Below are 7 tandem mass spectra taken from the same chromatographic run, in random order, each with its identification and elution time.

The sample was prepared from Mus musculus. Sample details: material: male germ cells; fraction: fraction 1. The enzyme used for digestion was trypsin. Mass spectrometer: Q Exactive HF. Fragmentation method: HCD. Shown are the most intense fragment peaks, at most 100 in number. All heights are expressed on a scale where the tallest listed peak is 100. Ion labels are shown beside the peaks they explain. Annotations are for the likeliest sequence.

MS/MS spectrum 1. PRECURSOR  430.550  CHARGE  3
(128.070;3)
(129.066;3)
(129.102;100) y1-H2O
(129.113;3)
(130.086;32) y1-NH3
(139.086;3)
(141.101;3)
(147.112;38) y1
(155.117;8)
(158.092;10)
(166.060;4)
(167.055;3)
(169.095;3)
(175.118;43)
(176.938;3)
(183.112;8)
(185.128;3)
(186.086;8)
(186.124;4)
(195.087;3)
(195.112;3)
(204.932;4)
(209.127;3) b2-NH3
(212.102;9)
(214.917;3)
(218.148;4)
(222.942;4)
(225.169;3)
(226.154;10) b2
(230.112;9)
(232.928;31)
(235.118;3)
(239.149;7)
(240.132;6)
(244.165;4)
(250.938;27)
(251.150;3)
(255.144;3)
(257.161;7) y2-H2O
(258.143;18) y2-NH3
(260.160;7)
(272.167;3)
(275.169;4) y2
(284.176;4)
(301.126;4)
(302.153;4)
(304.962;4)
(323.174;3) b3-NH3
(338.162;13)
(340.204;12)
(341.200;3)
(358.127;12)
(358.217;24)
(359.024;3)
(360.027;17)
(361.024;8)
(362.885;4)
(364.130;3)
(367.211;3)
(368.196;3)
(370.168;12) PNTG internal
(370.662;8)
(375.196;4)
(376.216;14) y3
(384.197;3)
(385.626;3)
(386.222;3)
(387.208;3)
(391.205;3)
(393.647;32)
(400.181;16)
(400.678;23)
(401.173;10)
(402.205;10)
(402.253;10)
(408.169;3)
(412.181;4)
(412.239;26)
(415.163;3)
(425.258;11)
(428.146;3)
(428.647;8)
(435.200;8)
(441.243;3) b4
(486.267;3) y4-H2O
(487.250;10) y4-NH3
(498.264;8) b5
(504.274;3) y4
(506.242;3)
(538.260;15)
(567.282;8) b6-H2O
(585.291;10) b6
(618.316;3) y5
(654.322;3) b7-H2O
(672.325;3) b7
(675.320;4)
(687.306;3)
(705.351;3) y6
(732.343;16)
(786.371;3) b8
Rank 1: KPNTGSSNQTQK, firm
tR = 10.3 min

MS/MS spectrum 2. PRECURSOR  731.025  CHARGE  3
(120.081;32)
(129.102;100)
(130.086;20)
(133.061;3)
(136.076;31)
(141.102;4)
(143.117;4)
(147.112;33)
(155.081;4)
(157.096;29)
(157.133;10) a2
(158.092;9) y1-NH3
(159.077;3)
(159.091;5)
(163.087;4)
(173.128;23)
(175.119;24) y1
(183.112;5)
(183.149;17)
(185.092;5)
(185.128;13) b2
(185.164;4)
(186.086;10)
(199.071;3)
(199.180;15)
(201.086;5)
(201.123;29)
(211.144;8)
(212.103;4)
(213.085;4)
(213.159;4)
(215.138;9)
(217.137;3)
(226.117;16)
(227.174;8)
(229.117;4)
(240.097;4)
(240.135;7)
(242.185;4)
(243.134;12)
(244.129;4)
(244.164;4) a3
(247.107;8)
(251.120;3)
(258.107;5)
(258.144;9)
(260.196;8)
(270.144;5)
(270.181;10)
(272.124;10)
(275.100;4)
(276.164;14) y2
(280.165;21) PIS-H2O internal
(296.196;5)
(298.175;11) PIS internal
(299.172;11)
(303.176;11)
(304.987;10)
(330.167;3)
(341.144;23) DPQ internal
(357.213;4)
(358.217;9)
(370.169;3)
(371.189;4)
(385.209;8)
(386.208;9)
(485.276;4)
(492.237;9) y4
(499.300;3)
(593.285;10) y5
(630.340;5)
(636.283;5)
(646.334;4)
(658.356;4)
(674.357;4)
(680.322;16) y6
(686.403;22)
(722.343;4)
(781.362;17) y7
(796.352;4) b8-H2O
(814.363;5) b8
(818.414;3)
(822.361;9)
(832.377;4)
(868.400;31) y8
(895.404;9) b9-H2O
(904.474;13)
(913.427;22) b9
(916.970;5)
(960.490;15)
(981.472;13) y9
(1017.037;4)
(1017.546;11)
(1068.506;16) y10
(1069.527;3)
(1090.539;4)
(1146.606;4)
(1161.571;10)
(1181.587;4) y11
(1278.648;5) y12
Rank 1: LASDPQDSVPISLSTSTSETR, firm
tR = 55.5 min

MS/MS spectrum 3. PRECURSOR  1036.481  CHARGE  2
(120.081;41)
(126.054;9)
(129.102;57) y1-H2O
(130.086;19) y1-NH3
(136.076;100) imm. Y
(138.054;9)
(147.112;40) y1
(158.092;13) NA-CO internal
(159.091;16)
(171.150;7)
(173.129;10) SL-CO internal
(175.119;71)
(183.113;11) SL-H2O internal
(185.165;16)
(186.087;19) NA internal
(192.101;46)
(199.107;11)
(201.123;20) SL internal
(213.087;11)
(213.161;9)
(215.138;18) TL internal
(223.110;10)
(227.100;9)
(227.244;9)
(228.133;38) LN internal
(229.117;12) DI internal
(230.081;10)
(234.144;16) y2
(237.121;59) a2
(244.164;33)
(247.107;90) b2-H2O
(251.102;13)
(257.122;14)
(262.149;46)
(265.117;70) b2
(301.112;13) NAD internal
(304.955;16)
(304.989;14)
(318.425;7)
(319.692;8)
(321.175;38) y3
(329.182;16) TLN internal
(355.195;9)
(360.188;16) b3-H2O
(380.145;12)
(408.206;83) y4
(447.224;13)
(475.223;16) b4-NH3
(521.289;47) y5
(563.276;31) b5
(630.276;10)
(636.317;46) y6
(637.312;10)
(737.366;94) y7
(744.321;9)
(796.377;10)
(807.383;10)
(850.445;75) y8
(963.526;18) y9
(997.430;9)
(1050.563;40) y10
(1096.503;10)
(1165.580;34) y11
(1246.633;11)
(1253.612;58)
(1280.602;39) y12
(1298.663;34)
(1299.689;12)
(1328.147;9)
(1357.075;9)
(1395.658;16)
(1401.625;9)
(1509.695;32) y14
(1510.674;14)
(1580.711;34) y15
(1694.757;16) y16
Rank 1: YTLNADNDDSLLTDISSSK, firm
tR = 70.3 min

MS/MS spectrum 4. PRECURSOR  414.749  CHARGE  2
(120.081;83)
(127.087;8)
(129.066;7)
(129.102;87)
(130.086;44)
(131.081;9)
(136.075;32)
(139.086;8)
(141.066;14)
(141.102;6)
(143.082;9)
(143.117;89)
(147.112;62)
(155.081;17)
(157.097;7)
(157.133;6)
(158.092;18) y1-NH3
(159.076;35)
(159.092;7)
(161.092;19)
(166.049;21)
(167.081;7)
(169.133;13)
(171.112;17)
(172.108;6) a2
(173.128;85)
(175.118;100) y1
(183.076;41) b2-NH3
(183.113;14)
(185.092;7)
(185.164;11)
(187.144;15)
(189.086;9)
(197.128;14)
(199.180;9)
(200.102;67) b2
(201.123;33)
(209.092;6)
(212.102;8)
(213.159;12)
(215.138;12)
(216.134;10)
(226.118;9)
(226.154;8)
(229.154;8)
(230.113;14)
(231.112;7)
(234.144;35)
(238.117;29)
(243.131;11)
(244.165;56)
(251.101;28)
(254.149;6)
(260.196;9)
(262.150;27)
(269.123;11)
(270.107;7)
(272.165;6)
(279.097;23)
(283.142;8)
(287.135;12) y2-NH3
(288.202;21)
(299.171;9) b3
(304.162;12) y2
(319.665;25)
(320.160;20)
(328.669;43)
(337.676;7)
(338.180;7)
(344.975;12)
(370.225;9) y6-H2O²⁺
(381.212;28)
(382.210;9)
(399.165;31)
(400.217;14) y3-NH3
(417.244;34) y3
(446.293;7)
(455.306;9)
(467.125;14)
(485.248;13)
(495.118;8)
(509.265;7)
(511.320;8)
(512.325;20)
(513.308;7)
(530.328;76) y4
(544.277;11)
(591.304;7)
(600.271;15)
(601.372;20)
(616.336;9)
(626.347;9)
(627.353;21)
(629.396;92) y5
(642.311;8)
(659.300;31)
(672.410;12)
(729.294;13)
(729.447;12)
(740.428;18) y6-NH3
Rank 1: AQVLLER, firm
tR = 28.8 min

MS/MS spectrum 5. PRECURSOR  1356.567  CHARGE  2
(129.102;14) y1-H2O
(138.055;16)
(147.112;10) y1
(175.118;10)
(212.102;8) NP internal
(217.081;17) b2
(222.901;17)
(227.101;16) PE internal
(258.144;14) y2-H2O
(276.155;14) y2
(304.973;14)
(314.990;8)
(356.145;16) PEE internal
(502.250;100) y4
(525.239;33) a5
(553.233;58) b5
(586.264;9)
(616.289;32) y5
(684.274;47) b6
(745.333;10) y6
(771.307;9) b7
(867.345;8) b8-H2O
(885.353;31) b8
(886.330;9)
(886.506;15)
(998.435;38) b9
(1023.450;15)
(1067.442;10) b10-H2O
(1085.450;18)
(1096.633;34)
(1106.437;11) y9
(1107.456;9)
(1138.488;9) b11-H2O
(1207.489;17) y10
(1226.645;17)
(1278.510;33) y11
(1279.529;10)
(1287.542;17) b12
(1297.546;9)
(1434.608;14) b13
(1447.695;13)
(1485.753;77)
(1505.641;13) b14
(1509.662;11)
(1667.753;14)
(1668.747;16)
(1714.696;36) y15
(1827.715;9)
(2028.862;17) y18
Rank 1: SEAQHMSNISAMFATC[Carbamidomethyl]NSENPEEK, firm
tR = 57.0 min

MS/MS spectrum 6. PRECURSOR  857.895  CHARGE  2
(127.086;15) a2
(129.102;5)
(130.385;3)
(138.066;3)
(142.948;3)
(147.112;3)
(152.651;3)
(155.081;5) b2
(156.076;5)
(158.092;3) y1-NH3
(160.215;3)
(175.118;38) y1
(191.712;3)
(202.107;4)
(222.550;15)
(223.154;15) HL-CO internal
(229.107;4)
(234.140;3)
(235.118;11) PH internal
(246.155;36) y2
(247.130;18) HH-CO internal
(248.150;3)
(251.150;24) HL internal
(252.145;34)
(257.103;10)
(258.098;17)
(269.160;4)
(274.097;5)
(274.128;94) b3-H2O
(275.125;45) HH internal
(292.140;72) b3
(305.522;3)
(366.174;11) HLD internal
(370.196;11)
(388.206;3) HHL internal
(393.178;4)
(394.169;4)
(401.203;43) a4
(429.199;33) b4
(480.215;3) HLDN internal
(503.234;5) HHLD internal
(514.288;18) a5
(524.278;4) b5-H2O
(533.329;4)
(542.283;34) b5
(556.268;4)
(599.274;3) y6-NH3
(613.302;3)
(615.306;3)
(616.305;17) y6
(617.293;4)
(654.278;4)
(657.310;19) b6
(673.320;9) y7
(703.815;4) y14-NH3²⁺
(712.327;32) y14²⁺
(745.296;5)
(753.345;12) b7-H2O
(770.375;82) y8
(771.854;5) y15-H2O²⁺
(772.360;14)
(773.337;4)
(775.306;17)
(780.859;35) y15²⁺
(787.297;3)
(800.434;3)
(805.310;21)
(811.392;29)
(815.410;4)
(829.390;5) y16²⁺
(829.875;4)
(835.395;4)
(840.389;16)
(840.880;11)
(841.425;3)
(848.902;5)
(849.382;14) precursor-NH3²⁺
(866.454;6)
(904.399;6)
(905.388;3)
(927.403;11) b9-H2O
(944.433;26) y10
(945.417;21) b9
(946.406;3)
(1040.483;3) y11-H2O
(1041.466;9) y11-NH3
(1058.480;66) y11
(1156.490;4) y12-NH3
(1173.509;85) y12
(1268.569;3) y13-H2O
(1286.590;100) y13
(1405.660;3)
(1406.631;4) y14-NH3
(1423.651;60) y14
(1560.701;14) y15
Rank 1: GPHHLDNSSPGPGSEAR, firm
tR = 13.7 min

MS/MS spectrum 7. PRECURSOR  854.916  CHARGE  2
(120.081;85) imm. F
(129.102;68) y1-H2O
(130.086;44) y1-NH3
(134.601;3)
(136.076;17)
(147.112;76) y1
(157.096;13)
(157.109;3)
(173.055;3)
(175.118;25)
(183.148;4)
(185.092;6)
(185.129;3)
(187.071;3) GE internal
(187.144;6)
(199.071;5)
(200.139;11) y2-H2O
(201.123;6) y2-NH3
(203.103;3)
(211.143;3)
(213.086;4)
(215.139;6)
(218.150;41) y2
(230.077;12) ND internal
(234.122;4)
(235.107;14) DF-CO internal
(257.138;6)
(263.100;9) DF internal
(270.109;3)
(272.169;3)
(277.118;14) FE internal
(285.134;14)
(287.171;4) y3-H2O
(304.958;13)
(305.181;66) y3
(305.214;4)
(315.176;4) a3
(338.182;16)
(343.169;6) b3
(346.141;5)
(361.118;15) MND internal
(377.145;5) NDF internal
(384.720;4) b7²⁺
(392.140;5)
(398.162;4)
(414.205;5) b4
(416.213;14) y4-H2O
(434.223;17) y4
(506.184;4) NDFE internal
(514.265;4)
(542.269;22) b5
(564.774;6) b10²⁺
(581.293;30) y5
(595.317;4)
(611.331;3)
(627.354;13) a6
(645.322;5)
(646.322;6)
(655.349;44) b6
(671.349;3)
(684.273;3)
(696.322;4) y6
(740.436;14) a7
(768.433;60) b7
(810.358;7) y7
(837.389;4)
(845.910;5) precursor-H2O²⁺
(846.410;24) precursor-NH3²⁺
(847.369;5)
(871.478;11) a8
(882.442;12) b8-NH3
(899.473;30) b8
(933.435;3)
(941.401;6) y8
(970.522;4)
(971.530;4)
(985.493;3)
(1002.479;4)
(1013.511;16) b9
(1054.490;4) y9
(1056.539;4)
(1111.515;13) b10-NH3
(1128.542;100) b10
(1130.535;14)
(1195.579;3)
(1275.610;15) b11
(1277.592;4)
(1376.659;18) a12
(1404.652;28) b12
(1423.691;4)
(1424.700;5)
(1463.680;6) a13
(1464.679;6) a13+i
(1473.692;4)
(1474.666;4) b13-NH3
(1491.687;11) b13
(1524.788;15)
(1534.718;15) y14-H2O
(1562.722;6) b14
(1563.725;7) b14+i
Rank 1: RGEAQLLMNDFESAK, firm
tR = 61.8 min